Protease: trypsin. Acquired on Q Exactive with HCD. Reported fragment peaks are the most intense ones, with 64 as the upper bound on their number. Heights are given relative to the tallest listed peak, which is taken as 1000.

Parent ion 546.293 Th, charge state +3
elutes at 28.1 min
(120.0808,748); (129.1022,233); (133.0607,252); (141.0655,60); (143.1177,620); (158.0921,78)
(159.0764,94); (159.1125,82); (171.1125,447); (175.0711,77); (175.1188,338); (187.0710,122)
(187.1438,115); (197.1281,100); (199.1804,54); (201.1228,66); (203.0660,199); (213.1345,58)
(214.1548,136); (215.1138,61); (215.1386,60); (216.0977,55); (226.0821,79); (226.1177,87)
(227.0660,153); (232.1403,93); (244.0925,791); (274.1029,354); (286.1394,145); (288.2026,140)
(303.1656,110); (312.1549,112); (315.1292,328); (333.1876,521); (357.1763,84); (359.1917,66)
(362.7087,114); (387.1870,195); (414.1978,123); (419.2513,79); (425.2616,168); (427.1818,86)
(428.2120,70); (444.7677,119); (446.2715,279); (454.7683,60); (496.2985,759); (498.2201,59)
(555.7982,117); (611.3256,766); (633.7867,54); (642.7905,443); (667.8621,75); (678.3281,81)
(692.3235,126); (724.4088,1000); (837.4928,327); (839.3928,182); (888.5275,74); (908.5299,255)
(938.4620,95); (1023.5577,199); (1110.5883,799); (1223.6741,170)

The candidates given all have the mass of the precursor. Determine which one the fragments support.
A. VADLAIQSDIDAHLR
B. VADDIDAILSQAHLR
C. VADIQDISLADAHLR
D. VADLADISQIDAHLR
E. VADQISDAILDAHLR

Pick E, VADQISDAILDAHLR.

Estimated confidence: 0.99
Annotation:
a2: 143.12
y1-NH3: 158.09
internal AD-CO: 159.08
b2: 171.11
internal SD-CO: 175.07
y1: 175.12
internal AD: 187.07
internal IS: 201.12
internal SD: 203.07
y3²⁺: 213.13
internal DQ-CO: 216.10
internal DQ: 244.09
internal SDA: 274.10
b3: 286.14
y2: 288.20
internal ADQ: 315.13
internal DQI: 357.18
y6²⁺: 362.71
internal ISDA: 387.19
b4: 414.20
y7²⁺: 419.25
y3: 425.26
internal ADQI: 428.21
y8²⁺: 454.77
y4: 496.30
y10²⁺: 555.80
y5: 611.33
y12-NH3²⁺: 667.86
y6: 724.41
y7: 837.49
y8: 908.53
y9: 1023.56
y10: 1110.59
y11: 1223.67